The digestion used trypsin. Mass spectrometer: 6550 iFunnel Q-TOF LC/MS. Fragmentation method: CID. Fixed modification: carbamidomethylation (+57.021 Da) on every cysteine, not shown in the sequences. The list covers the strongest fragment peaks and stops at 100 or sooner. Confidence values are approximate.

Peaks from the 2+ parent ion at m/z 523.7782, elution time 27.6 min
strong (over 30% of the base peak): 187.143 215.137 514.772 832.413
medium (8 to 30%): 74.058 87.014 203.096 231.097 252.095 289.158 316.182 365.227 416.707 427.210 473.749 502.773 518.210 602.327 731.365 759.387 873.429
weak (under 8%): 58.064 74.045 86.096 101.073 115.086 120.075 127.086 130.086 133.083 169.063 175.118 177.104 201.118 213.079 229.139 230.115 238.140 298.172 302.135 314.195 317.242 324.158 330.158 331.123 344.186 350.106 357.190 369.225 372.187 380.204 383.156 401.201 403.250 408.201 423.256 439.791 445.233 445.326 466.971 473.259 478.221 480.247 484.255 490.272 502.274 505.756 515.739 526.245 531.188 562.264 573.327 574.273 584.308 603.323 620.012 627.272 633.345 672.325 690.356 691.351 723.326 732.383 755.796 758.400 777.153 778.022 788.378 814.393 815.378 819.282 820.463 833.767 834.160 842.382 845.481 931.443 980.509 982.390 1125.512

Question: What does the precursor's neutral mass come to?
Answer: 1045.542 Da, from (m/z − 1.00728) × 2.

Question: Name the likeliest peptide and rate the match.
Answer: TLTEEALNR
Conf.: 0.99
Competing matches: n/a

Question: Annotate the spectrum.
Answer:
| m/z | ion |
|---|---|
| 86.10 | immonium L/I |
| 175.12 | y1+ |
| 187.14 | a2+ |
| 215.14 | b2+ |
| 231.10 | internal-TE |
| 289.16 | y2+ |
| 298.17 | b3-H2O+ |
| 316.18 | b3+ |
| 408.20 | y7-NH3++ |
| 416.71 | y7++ |
| 445.23 | b4+ |
| 473.26 | y8++ |
| 514.77 | precursor-H2O++ |
| 574.27 | b5+ |
| 584.31 | y5-H2O+ |
| 602.33 | y5+ |
| 731.37 | y6+ |
| 758.40 | b7+ |
| 814.39 | y7-H2O+ |
| 815.38 | y7-NH3+ |
| 832.41 | y7+ |

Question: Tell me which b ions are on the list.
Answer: b2, b3, b4, b5 and b7.

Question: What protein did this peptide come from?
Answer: protein-serine/threonine phosphatase (L484_009608, W9SHZ4, Morus notabilis), residues 261 to 269.

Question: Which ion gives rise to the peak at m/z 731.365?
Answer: What appears at m/z 731.365 is y6+, namely the last 6 residues (EEALNR), charge 1+.

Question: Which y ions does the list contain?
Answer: y1, y2, y5, y6, y7 and y8.